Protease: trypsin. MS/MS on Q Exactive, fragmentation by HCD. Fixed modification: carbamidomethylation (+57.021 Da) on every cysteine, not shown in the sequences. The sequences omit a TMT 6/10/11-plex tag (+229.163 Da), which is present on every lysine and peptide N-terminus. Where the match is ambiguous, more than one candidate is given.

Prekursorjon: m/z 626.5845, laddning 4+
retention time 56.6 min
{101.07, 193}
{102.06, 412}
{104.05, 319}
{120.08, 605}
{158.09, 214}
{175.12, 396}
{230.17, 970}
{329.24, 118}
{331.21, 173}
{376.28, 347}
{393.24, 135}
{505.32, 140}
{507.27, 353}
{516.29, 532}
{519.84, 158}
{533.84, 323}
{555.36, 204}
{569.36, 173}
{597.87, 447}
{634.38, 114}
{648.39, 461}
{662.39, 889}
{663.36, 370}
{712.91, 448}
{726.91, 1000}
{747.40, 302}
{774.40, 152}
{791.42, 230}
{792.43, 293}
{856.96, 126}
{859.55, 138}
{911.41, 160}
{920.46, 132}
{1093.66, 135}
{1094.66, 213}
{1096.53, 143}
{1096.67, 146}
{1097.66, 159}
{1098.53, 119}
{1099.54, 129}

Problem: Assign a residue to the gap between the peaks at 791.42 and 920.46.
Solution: The gap comes to 129.04. The residue that fits is glutamate (E), residue mass 129.04.

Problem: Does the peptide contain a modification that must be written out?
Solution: No modification to report.

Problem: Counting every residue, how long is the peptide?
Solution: The peptide is 21 residues long.

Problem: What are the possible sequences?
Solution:
1) VIRPGVSQAGEEMEQFGQGVR: 99%

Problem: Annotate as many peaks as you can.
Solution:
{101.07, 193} immonium Q
{102.06, 412} immonium E
{104.05, 319} immonium M
{120.08, 605} immonium F
{158.09, 214} y1-NH3
{175.12, 396} y1
{230.17, 970} intact tag
{329.24, 118} b1
{331.21, 173} y3
{376.28, 347} none
{393.24, 135} none
{505.32, 140} none
{507.27, 353} none
{516.29, 532} y5
{519.84, 158} none
{533.84, 323} b8 2+
{555.36, 204} none
{569.36, 173} b9 2+
{597.87, 447} b10 2+
{634.38, 114} none
{648.39, 461} none
{662.39, 889} b11 2+
{663.36, 370} none
{712.91, 448} none
{726.91, 1000} b12 2+
{747.40, 302} none
{774.40, 152} y7-NH3
{791.42, 230} y7
{792.43, 293} b13 2+
{856.96, 126} b14 2+
{859.55, 138} none
{911.41, 160} none
{920.46, 132} y8
{1093.66, 135} none
{1094.66, 213} none
{1096.53, 143} none
{1096.67, 146} none
{1097.66, 159} none
{1098.53, 119} none
{1099.54, 129} none